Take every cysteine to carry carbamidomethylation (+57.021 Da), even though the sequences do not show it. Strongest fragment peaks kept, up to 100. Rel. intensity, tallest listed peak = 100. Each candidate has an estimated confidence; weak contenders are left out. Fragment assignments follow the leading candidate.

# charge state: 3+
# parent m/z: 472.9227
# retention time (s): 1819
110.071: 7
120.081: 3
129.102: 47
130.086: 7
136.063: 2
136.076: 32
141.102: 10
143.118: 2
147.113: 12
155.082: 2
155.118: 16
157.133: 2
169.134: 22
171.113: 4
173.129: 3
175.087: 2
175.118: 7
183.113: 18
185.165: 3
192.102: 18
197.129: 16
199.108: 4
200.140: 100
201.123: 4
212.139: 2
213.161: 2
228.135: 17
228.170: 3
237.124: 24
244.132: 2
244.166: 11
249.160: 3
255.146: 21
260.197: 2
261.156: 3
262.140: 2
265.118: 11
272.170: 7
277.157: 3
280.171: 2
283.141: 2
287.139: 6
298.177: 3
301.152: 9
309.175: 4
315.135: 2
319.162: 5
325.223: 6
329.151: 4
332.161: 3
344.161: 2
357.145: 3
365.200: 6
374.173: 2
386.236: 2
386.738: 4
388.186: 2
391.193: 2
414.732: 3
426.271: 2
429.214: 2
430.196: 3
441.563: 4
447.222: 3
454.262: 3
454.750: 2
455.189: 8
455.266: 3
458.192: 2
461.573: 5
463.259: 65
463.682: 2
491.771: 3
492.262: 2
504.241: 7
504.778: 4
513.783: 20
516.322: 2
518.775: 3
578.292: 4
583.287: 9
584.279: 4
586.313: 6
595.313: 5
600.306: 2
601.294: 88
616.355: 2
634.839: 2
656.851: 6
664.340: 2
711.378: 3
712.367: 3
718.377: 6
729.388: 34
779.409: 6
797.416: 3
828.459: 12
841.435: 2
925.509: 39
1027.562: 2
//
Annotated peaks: 147.113 is y1 +K; 262.140 is y2 +D; 319.162 is y3 +G; 447.222 is y4 +Q; 504.241 is y5 +G; 601.294 is y6 +P; 301.152 is y6^2; 729.388 is y7 +K; 365.200 is y7^2; 828.459 is y8 +V; 414.732 is y8^2; 925.509 is y9 +P; 463.259 is y9^2; 513.783 is y10^2 +T; 595.313 is y11^2 +Y; 228.135 is b2 +NI; 129.102 is y1-H2O; 130.086 is y1-NH3; 244.132 is y2-H2O; 429.214 is y4-H2O; 430.196 is y4-NH3; 583.287 is y6-H2O; 711.378 is y7-H2O; 712.367 is y7-NH3; 454.750 is y9-NH3^2; 504.778 is y10-H2O^2; 586.313 is y11-H2O^2; 374.173 is b3-NH3; 200.140 is a2; 155.082 is int PG; 169.134 is int PV-CO; 171.113 is int TP-CO; 197.129 is int PV; 199.108 is int TP; 228.170 is int VK; 237.124 is int YT-CO; 249.160 is int IY-CO; 265.118 is int YT; 277.157 is int IY; 283.141 is int PGQ; 298.177 is int TPV; 325.223 is int PVK; 426.271 is int TPVK; 455.189 is int PGQGD; 136.076 is immonium Y
Peptide matches:
1) NIYTPVKPGQGDK (confident)
Modified residues: none | Monoisotopic mass: 1415.7409 Da | Error: +3.8 ppm | Explained intensity: 72% | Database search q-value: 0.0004 | From protein: Uncharacterized protein ces2b (ces2b, A0A8M9PZ17) | Location: 1175-1187 | Cleavage: one end was not made by the enzyme | Residues whose order the peaks leave open: N1-I2

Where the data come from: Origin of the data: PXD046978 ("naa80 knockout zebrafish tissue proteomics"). The material is from Danio rerio. The sample: material: gut; genotype: wild type. enzyme=trypsin. Precursors were fragmented using HCD; instrument: Orbitrap Exploris 480.